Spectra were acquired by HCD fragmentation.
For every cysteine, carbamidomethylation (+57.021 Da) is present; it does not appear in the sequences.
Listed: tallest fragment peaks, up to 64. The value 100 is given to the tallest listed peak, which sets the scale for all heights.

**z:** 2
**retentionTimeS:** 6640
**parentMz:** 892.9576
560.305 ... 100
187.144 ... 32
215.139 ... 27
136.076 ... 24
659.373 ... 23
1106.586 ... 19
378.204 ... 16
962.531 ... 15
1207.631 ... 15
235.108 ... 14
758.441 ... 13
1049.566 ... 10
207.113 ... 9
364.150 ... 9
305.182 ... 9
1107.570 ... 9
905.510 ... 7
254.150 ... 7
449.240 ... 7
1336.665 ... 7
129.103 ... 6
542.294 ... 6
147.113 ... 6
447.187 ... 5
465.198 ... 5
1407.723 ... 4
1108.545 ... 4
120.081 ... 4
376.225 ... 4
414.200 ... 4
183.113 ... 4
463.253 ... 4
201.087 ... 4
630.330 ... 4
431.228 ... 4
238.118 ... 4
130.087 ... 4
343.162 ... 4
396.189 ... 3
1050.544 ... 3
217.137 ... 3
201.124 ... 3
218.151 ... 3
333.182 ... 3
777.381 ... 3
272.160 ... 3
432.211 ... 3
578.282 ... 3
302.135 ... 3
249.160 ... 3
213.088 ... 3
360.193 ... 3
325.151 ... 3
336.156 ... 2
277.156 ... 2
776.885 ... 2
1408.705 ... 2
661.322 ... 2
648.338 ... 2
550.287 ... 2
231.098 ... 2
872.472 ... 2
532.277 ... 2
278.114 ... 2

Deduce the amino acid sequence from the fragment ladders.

The neutral mass of the precursor (m/z 892.9576, 2+) is 1783.901 Da.

For the y series, read from the C-terminus and start from water plus a proton (19.018):
y1 147.113: +128.095 = K
y2 218.151: +71.038 = A
y3 305.182: +87.031 = S
y5 463.253: +158.071 = a gap (could be A + S, or G + T, in either order)
y6 560.305: +97.052 = P
y7 659.373: +99.068 = V
y8 758.441: +99.068 = V
y9 905.510: +147.069 = F
y10 962.531: +57.021 = G
y11 1049.566: +87.035 = S
y12 1106.586: +57.020 = G
y13 1207.631: +101.045 = T
y14 1336.665: +129.034 = E
MH+ exceeds the last y ion by 448.24, corresponding to an unassigned stretch

b series (read from the N-terminus; start 1.007, a proton):
b2 215.139: +214.132 = a gap (could be L/I + T, in either order)
b3 378.204: +163.065 = Y
b4 449.240: +71.036 = A
b5 578.282: +129.042 = E

Result: <214.132>YAETGSGFVVP<158.071>SAK, incomplete where a mass is shown.

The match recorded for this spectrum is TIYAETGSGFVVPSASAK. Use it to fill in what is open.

Gap 214.132 -> TI (214.132)
Gap 158.071 -> SA (158.069)
Whole peptide: calculated 1783.899 Da, measured 1783.901.

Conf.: very high, 99%
Annotation:
| m/z | ion |
|---|---|
| 120.081 | imm(F) |
| 129.103 | y1-H2O |
| 130.087 | y1-NH3 |
| 136.076 | imm(Y) |
| 147.113 | y1 |
| 187.144 | a2 |
| 201.087 | int AE |
| 201.124 | y2-NH3 |
| 207.113 | int YA-CO |
| 213.088 | int ET-H2O |
| 215.139 | b2 |
| 218.151 | y2 |
| 231.098 | int ET |
| 235.108 | int YA |
| 249.160 | int IY-CO |
| 277.156 | int IY |
| 302.135 | int AET |
| 305.182 | y3 |
| 343.162 | int PSAS |
| 360.193 | b3-H2O |
| 364.150 | int YAE |
| 378.204 | b3 |
| 414.200 | int PSASA |
| 431.228 | b4-H2O |
| 449.240 | b4 |
| 463.253 | y5 |
| 465.198 | int YAET |
| 542.294 | y6-H2O |
| 550.287 | a5 |
| 560.305 | y6 |
| 578.282 | b5 |
| 659.373 | y7 |
| 661.322 | b6-H2O |
| 758.441 | y8 |
| 776.885 | y16-H2O++ |
| 777.381 | y16-NH3++ |
| 905.510 | y9 |
| 962.531 | y10 |
| 1049.566 | y11 |
| 1106.586 | y12 |
| 1207.631 | y13 |
| 1336.665 | y14 |
| 1407.723 | y15 |